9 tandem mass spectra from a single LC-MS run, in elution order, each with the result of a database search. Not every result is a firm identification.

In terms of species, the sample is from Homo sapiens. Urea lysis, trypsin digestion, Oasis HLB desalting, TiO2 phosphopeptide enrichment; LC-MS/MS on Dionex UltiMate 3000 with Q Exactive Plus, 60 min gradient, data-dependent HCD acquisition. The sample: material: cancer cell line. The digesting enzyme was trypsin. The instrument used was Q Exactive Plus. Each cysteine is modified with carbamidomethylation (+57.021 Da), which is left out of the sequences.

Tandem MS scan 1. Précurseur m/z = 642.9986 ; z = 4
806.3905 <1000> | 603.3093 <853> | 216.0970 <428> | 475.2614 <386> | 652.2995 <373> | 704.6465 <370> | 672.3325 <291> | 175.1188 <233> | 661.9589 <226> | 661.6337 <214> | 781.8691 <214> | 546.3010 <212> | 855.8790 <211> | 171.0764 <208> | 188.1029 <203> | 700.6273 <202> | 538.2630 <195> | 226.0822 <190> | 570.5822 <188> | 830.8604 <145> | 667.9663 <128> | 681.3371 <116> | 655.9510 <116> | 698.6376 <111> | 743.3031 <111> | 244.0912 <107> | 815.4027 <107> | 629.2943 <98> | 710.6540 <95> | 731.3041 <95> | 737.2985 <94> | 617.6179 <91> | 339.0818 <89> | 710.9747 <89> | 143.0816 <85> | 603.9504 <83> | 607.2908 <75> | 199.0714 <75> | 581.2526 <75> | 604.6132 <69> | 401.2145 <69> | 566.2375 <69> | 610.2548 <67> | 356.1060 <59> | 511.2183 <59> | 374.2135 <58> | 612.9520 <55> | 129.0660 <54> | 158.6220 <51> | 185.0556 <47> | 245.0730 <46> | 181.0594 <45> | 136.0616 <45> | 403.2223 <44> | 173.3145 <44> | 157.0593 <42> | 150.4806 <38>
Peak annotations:
| m/z | ion |
|---|---|
| 175.1188 | y1 |
| 374.2135 | y3 |
| 475.2614 | y4 |
| 546.3010 | y5 |
| 652.2995 | y11++ |
| 244.0912 | b2 |
| 815.4027 | y8-H3PO4 |
| 603.3093 | y11-H3PO4++ |
| 830.8604 | y15-H3PO4++ |
| 226.0822 | b2-H2O |
| 356.1060 | b3-NH3 |
| 216.0970 | a2 |
Proposed peptide: NEEDEGHSNSS[Phospho]PRHS[Phospho]EAATAQR
Estimated probability: 85%
Chemical formula: C93H147N35O47P2
Precursor error: -0.4 ppm
Backbone bonds with an ion: 6 of 21
Protein: Heterogeneous nuclear ribonucleoprotein D0 (HNRNPD, Q14103)
Order not fixed by the main ion series: N1-E2, E3-S11, P12-A17, A20-Q21

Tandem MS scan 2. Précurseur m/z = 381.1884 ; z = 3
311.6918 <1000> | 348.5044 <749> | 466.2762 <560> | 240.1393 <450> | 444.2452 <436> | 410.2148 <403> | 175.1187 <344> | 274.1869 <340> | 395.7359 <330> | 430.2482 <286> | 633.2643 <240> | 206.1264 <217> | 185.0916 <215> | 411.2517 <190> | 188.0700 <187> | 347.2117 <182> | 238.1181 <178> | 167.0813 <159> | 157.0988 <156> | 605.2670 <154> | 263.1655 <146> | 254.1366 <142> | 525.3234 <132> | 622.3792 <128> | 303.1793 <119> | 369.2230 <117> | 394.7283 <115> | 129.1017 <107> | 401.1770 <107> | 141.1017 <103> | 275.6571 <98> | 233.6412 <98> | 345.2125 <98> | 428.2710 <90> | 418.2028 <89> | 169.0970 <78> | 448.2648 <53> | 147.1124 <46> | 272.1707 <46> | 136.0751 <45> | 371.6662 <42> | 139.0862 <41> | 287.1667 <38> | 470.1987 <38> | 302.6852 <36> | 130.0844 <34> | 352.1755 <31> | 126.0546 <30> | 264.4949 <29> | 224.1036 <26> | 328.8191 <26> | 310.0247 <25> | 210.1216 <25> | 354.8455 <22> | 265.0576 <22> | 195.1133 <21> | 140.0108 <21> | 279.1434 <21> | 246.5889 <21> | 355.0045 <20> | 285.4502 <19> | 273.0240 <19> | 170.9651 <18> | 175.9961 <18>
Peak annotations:
| m/z | ion |
|---|---|
| 175.1187 | y1 |
| 428.2710 | y3 |
| 525.3234 | y4 |
| 263.1655 | y4++ |
| 622.3792 | y5 |
| 311.6918 | y5++ |
| 347.2117 | y6++ |
| 395.7359 | y7++ |
| 352.1755 | y9+++ |
| 185.0916 | b2 |
| 206.1264 | y3-NH3++ |
| 303.1793 | y5-NH3++ |
| 430.2482 | y8-H3PO4++ |
| 167.0813 | b2-H2O |
| 157.0988 | a2 |
| 448.2648 | internal PPPR |
Proposed peptide: SPS[Phospho]PAPPPRR
Estimated probability: 95%
Chemical formula: C46H77N16O16P
Precursor error: -0.6 ppm
Backbone bonds with an ion: 8 of 9
Protein: Serine/arginine repetitive matrix protein 1 (SRRM1, Q8IYB3)
Order not fixed by the main ion series: P8-R9

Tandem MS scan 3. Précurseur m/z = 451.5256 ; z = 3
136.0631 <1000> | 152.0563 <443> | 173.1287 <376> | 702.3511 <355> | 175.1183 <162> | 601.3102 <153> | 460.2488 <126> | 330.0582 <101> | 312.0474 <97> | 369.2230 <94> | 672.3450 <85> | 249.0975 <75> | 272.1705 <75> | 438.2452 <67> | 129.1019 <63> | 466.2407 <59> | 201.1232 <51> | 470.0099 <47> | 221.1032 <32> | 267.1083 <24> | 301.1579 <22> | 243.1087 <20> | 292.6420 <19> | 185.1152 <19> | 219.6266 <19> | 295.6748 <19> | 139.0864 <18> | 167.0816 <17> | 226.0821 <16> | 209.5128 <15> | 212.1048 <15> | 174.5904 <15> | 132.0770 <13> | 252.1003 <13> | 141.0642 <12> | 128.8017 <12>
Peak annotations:
| m/z | ion |
|---|---|
| 175.1183 | y1 |
| 272.1705 | y2 |
| 369.2230 | y3 |
| 185.1152 | y3++ |
| 267.1083 | b2 |
| 438.2452 | y4-H3PO4 |
| 219.6266 | y4-H3PO4++ |
| 601.3102 | y5-H3PO4 |
| 301.1579 | y5-H3PO4++ |
| 672.3450 | y6-H3PO4 |
| 249.0975 | b2-H2O |
Proposed peptide: EHQTSAYS[Phospho]PPR
Estimated probability: 95%
Chemical formula: C54H82N17O22P
Precursor error: -0.6 ppm
Backbone bonds with an ion: 4 of 10
Protein: Abscission/NoCut checkpoint regulator (ZFYVE19, Q96K21)
Order not fixed by the main ion series: E1-H2, Q3-S8

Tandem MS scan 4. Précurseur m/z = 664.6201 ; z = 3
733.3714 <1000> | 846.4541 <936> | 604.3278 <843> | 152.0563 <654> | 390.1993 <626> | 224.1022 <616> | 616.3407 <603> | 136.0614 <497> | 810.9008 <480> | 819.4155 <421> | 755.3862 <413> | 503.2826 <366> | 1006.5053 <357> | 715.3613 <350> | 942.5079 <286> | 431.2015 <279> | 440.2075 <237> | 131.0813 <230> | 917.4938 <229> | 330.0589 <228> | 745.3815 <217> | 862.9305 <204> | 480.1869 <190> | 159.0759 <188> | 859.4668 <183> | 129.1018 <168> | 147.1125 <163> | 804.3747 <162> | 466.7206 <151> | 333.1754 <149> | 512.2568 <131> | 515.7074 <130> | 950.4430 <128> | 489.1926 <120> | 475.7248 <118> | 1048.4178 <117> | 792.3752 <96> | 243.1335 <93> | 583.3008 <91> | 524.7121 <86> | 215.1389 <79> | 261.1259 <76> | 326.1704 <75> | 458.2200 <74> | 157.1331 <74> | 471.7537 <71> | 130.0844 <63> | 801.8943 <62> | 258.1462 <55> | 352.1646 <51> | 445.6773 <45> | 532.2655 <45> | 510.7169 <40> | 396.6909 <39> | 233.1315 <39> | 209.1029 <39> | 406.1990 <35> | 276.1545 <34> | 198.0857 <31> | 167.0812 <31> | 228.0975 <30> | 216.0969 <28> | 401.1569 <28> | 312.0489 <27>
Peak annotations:
| m/z | ion |
|---|---|
| 147.1125 | y1 |
| 276.1545 | y2 |
| 333.1754 | y3 |
| 390.1993 | y4 |
| 503.2826 | y5 |
| 604.3278 | y6 |
| 733.3714 | y7 |
| 846.4541 | y8 |
| 917.4938 | y9 |
| 159.0759 | b2 |
| 129.1018 | y1-H2O |
| 130.0844 | y1-NH3 |
| 258.1462 | y2-H2O |
| 715.3613 | y7-H2O |
| 804.3747 | y15-H3PO4++ |
| 512.2568 | b5-H3PO4 |
| 445.6773 | b8-H3PO4++ |
| 489.1926 | b9-H3PO4++ |
| 1048.4178 | b10-H3PO4 |
| 524.7121 | b10-H3PO4++ |
| 131.0813 | a2 |
| 198.0857 | internal SQ-H2O |
| 215.1389 | internal TL |
| 216.0969 | internal SQ |
| 243.1335 | internal LE |
Proposed peptide: ASQS[Phospho]RPNS[Phospho]SALETLGGEK
Estimated probability: 90%
Other possibilities: ASQS[Phospho]RPNSS[Phospho]ALETLGGEK (confidence 5%)
Chemical formula: C74H128N24O36P2
Precursor error: -0.7 ppm
Backbone bonds with an ion: 10 of 17
Protein: Serine/threonine-protein kinase 10 (STK10, O94804)
Order not fixed by the main ion series: A1-S2, Q3-S9

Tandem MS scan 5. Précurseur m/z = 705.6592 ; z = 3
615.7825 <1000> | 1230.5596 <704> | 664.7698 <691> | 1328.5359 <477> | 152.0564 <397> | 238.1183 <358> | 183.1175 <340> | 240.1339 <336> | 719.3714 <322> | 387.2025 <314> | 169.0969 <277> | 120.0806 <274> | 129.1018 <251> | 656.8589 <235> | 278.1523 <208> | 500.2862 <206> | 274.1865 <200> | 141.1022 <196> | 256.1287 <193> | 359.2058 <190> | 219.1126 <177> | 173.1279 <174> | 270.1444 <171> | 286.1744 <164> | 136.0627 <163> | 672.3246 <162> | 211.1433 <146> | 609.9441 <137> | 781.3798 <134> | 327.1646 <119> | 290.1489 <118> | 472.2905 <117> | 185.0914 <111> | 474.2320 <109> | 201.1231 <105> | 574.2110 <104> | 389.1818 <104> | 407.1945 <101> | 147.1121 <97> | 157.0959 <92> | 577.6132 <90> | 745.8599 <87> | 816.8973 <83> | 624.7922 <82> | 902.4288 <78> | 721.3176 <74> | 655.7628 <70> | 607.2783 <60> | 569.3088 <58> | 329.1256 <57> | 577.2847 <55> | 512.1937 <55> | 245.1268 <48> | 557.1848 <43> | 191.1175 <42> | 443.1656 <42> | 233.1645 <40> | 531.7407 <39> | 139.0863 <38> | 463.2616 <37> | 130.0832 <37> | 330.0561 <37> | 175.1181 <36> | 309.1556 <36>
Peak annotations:
| m/z | ion |
|---|---|
| 147.1121 | y1 |
| 278.1523 | y2 |
| 407.1945 | y3 |
| 719.3714 | y6 |
| 1328.5359 | y11 |
| 664.7698 | y11++ |
| 721.3176 | y12++ |
| 609.9441 | y16+++ |
| 201.1231 | b2 |
| 129.1018 | y1-H2O |
| 389.1818 | y3-H2O |
| 902.4288 | y8-H3PO4 |
| 531.7407 | y9-H3PO4++ |
| 1230.5596 | y11-H3PO4 |
| 615.7825 | y11-H3PO4++ |
| 655.7628 | y11-H2O++ |
| 672.3246 | y12-H3PO4++ |
| 745.8599 | y13-H3PO4++ |
| 781.3798 | y14-H3PO4++ |
| 816.8973 | y15-H3PO4++ |
| 270.1444 | b3-H2O |
| 173.1279 | a2 |
| 141.1022 | internal PA-CO |
| 157.0959 | internal SP-CO |
| 169.0969 | internal PA |
| 185.0914 | internal SP |
| 191.1175 | internal AF-CO |
| 211.1433 | internal LP |
| 219.1126 | internal AF |
| 238.1183 | internal SPA-H2O |
| 240.1339 | internal PAA |
| 256.1287 | internal SPA |
| 290.1489 | internal AAF |
| 327.1646 | internal SPAA |
| 329.1256 | internal PAC |
| 387.2025 | internal PAAF |
| 443.1656 | internal PACN |
| 500.2862 | internal PAAFL |
| 120.0806 | immonium F |
Proposed peptide: LSSPAAFLPACNS[Phospho]PSKEMK
Estimated probability: 99%
Chemical formula: C88H144N23O31PS2
Precursor error: -0.9 ppm
Backbone bonds with an ion: 8 of 18
Protein: C2 domain-containing protein 5 (C2CD5, Q86YS7)
Order not fixed by the main ion series: L1-S2, P4-F7, P9-S13, P14-K16

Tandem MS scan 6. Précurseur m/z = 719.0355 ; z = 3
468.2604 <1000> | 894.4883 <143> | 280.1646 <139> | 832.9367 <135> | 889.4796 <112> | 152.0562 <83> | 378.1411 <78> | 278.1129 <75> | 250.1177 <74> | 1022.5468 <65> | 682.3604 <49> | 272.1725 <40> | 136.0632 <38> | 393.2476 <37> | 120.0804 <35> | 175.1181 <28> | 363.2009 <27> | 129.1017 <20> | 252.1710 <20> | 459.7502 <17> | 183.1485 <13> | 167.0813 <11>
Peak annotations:
| m/z | ion |
|---|---|
| 175.1181 | y1 |
| 272.1725 | y2 |
| 682.3604 | y6 |
| 468.2604 | y8++ |
| 832.9367 | y15++ |
| 378.1411 | b3 |
| 889.4796 | b8 |
| 459.7502 | y8-NH3++ |
| 167.0813 | b2-H3PO4 |
| 280.1646 | b3-H3PO4 |
| 393.2476 | b4-H3PO4 |
Proposed peptide: S[Phospho]PLLVTVVESDPRPQGQPR
Estimated probability: 90%
Chemical formula: C90H152N27O32P
Precursor error: +0.6 ppm
Backbone bonds with an ion: 7 of 18
Protein: Protein TASOR 2 (TASOR2, Q5VWN6)
Order not fixed by the main ion series: S1-L3, V5-V8, E9-D11, P12-R13, P14-Q17

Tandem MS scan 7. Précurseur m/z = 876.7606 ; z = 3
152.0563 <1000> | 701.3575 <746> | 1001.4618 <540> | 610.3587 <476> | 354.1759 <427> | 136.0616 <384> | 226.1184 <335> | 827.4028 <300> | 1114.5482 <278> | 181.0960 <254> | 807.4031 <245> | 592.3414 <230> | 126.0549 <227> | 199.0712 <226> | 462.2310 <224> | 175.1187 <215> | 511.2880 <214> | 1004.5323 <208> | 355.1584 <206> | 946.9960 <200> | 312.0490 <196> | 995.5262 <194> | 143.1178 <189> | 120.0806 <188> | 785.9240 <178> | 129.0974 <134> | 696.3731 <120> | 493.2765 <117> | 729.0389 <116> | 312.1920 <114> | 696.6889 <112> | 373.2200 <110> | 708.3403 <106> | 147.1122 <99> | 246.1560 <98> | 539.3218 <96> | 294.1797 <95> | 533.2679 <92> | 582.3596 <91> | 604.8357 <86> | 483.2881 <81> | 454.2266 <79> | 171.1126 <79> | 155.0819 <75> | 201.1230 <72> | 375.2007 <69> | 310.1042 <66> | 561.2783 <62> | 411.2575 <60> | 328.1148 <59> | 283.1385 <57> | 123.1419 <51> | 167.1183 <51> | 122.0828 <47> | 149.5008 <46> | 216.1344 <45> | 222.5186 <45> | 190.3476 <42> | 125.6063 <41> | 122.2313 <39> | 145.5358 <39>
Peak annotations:
| m/z | ion |
|---|---|
| 175.1187 | y1 |
| 246.1560 | y2 |
| 375.2007 | y3 |
| 462.2310 | y4 |
| 533.2679 | y5 |
| 701.3575 | y7 |
| 511.2880 | b6 |
| 610.3587 | b7 |
| 827.4028 | y9-H3PO4 |
| 1001.4618 | y11-H3PO4 |
| 1114.5482 | y12-H3PO4 |
| 493.2765 | b6-H2O |
| 592.3414 | b7-H2O |
| 582.3596 | a7 |
| 294.1797 | internal PTL-H2O |
| 312.1920 | internal PTL |
| 354.1759 | internal PQQ |
| 355.1584 | internal QPE |
| 411.2575 | internal PTLV |
| 454.2266 | internal PEQV |
Proposed peptide: GAAPTLVPQQPEQVLSSGS[Phospho]PAASEAR
Estimated probability: 80%

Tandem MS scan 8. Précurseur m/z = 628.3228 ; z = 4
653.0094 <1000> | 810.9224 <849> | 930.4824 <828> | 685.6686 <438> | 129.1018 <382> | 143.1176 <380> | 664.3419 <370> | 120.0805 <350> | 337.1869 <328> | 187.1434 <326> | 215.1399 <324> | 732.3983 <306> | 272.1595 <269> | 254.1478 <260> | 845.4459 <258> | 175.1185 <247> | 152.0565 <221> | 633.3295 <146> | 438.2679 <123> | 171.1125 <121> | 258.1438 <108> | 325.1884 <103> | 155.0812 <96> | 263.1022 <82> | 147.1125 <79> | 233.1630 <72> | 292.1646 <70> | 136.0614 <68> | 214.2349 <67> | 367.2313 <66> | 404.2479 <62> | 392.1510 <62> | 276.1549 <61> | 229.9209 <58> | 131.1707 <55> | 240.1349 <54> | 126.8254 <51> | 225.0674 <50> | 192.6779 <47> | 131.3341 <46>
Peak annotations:
| m/z | ion |
|---|---|
| 147.1125 | y1 |
| 276.1549 | y2 |
| 404.2479 | y3 |
| 810.9224 | y14++ |
| 685.6686 | y18+++ |
| 171.1125 | b2 |
| 272.1595 | b3 |
| 129.1018 | y1-H2O |
| 258.1438 | y2-H2O |
| 930.4824 | y17-H3PO4++ |
| 254.1478 | b3-H2O |
| 367.2313 | b4-H2O |
| 438.2679 | b5-H2O |
| 143.1176 | a2 |
| 155.0812 | internal PG |
| 187.1434 | internal LT-CO |
| 215.1399 | internal LT |
| 263.1022 | internal DF |
| 120.0805 | immonium F |
Proposed peptide: GLTLAPGLS[Phospho]PARPLFGSDFEKEK
Estimated probability: 85%
Chemical formula: C111H177N28O36P
Precursor error: +0.1 ppm
Backbone bonds with an ion: 7 of 22
Protein: Interferon regulatory factor 2-binding protein 1 (IRF2BP1, Q8IU81)
Order not fixed by the main ion series: G1-L2, L4-A5, P6-S9, P10-E20

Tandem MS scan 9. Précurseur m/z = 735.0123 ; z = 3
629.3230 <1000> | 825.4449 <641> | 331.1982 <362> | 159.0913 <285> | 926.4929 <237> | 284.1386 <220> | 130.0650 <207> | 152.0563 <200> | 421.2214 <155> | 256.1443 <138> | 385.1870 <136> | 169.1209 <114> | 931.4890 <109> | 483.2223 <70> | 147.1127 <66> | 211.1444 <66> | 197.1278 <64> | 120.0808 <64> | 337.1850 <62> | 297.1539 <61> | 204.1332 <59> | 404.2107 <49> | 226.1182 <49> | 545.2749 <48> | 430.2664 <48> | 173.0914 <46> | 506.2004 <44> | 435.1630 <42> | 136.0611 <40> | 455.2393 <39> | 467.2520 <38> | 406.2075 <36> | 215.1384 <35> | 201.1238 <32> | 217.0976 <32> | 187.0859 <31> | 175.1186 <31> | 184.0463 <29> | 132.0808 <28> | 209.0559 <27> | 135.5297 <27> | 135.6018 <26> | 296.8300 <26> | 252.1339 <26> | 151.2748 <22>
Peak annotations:
| m/z | ion |
|---|---|
| 147.1127 | y1 |
| 404.2107 | y4 |
| 629.3230 | y6 |
| 825.4449 | y8 |
| 926.4929 | y9 |
| 435.1630 | b4 |
| 506.2004 | b5 |
| 455.2393 | y9-NH3++ |
| 337.1850 | b4-H3PO4 |
| 197.1278 | internal PV |
| 226.1182 | internal QP |
| 256.1443 | internal PW-CO |
| 284.1386 | internal PW |
| 297.1539 | internal PQA |
| 385.1870 | internal PWT |
| 483.2223 | internal PQAGE |
| 159.0913 | immonium W |
Proposed peptide: APS[Phospho]VASSWQPWTPVPQAGEK
Estimated probability: 85%
Chemical formula: C97H144N25O32P
Precursor error: +0.2 ppm
Backbone bonds with an ion: 7 of 19
Protein: Pleckstrin homology domain-containing family A member 2 (PLEKHA2, Q9HB19)
Order not fixed by the main ion series: A1-V4, S6-W11, P13-V14, P15-Q16, A17-E19